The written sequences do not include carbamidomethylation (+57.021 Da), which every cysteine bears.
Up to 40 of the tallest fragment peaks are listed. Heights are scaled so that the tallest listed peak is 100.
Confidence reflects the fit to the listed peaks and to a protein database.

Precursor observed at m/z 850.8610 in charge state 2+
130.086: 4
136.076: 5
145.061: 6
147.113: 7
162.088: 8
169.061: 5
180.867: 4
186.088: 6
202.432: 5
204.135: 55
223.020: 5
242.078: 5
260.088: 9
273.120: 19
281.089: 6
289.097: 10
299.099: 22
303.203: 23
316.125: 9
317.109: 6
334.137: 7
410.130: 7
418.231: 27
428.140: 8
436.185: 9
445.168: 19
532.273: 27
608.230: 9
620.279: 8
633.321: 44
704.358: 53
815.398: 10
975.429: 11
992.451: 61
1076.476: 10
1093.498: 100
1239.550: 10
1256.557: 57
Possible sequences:
1. GDSGQYTCQATNDVGK	99%
Modifications: only the fixed ones
Molecular formula: C67H105N21O29S
Matched intensity: 89%
Bonds covered: 12 of 15
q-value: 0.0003
From protein: Titin (Ttn, A2ASS6)
Protein positions: 7224-7239
Taxon: Mus musculus
Observed mass: 1699.707 Da
Order not shown by the fragments: G1-S3, C8-Q9
Identified fragments: y1 at 147.113; y2 at 204.135; y3 at 303.203; y4 at 418.231; y5 at 532.273; y6 at 633.321; y7 at 704.358; y9 at 992.451; y10 at 1093.498; y11 at 1256.557; b3 at 260.088; b4 at 317.109; b5 at 445.168; b6 at 608.230; y1-17 at 130.086; y8-17 at 815.398; y9-17 at 975.429; y10-17 at 1076.476; b3-18 at 242.078; b4-18 at 299.099; b5-17 at 428.140; a2 at 145.061; int(GQ) at 186.088; int(SGQ) at 273.120; int(CQ) at 289.097; int(SGQY) at 436.185; imm Y at 136.076

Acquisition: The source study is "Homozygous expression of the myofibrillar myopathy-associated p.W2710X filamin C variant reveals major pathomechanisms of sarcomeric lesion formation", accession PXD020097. The sample derives from Mus musculus. The sample: material: soleus muscle fiber sarcoplasm, laser-microdissected; extract: tryptic digest. The enzyme used for digestion was trypsin. What were the spectra measured on? Q Exactive.